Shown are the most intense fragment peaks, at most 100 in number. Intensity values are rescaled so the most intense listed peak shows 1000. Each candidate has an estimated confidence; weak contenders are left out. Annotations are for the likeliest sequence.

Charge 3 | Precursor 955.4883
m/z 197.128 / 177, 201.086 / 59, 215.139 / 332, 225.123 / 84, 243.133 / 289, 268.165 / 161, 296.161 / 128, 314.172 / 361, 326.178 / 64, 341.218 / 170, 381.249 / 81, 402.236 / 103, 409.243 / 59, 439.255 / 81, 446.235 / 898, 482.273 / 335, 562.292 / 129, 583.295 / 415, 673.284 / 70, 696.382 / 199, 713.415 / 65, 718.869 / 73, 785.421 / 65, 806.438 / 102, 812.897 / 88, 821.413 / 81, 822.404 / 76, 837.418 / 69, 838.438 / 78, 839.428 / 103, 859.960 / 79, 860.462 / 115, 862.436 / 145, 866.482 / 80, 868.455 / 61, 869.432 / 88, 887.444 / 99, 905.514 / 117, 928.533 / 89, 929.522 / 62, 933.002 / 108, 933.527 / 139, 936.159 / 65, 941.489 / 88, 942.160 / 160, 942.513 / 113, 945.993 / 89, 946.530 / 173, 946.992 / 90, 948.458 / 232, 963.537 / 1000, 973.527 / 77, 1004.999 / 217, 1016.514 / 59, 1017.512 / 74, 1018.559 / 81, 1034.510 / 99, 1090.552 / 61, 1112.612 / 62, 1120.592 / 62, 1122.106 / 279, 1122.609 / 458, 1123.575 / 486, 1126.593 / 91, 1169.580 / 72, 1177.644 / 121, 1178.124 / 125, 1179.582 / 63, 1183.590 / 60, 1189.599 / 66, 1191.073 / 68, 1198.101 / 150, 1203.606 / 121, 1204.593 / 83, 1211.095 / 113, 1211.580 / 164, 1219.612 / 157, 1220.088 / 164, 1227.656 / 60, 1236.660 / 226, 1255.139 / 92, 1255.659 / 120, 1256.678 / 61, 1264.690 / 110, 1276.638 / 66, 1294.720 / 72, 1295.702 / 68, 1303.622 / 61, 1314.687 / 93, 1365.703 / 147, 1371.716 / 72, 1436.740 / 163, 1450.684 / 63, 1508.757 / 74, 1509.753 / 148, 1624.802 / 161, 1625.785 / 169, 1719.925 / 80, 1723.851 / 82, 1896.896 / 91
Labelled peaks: 446.235 y4+, 583.295 y5+, 696.382 y6+, 866.482 y8+, 963.537 y9+, 482.273 y9++, 1123.575 y10+, 562.292 y10++, 1236.660 y11+, 1365.703 y12+, 1436.740 y13+, 718.869 y13++, 1624.802 y15+, 812.897 y15++, 1723.851 y16+, 862.436 y16++, 948.458 y18++, 1004.999 y19++, 1090.552 y20++, 1191.073 y22++, 1219.612 y23++, 243.133 b2+, 314.172 b3+, 1211.095 y23-NH3++, 225.123 b2-H2O+, 296.161 b3-H2O+, 409.243 b4-H2O+, 838.438 b8-H2O+, 839.428 b8-NH3+, 215.139 a2+, 201.086 int(AE), 268.165 int(PGL), 381.249 int(PGLL)
Possible peptides:
  ELALGSNK[Carbamyl]LGDVGMAELC[Carbamidomethyl]PGLLHPSSR, 0.99
Formula: C121H202N36O40S2
Cleavages seen: 18 of 26
From protein: Ribonuclease inhibitor (RNH1, P13489)
Organism: Homo sapiens
Order not shown by the fragments: E1-L2, S6-N7, G10-D11, G13-M14, G20-L21, P24-R27

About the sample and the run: This one is from Homo sapiens. Conditions of this sample: strain: LoVo. The proteins had been digested by trypsin. The technique used to fragment the peptides was HCD.